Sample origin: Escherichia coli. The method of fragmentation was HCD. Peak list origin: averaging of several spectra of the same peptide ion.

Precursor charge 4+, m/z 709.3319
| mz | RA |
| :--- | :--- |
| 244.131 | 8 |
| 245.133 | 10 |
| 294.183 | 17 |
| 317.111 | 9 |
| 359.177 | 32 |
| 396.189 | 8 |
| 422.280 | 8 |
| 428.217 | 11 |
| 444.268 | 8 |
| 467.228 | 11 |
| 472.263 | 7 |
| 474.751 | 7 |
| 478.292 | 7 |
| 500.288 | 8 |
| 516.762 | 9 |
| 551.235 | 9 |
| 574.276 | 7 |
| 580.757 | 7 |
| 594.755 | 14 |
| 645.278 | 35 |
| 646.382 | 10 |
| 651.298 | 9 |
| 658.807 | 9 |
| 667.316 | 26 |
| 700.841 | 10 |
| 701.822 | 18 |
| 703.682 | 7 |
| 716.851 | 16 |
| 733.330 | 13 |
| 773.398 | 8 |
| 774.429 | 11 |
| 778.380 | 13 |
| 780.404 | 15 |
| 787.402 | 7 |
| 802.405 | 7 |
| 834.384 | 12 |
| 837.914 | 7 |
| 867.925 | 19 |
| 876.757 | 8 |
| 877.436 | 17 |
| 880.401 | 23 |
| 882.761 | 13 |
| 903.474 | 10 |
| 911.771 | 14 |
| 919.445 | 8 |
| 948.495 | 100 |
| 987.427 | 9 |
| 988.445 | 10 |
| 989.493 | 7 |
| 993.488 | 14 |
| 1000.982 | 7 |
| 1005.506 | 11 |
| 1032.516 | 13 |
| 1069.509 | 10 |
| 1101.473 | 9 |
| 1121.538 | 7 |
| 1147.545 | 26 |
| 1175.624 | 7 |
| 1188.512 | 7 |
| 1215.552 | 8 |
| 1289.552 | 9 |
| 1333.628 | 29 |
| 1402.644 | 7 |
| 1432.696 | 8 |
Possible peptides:
1) TSEELHHYYEIVWDEEQSHKFK (prob. 0.99)
Mods: none; Intensity explained: 41%; Cleavages seen: 15 of 21; Order taken from the database: E3-H6, Q17-H19, F21-K22
Assignments: 294.183 is y2, 422.280 is y3, 516.762 is y8²⁺, 574.276 is y9²⁺, 580.757 is b9²⁺, 645.278 is b10²⁺, 658.807 is y10-NH3²⁺, 667.316 is y10²⁺, 701.822 is b11²⁺, 716.851 is y11²⁺, 773.398 is y12²⁺, 774.429 is y6, 834.384 is b7, 837.914 is y13²⁺, 882.761 is y20³⁺, 903.474 is y7, 911.771 is y21³⁺, 919.445 is y14²⁺, 1000.982 is y15²⁺, 1032.516 is y8, 1069.509 is y16²⁺, 1147.545 is y9, 1289.552 is b10, 1333.628 is y10, 1402.644 is b11, 1432.696 is y11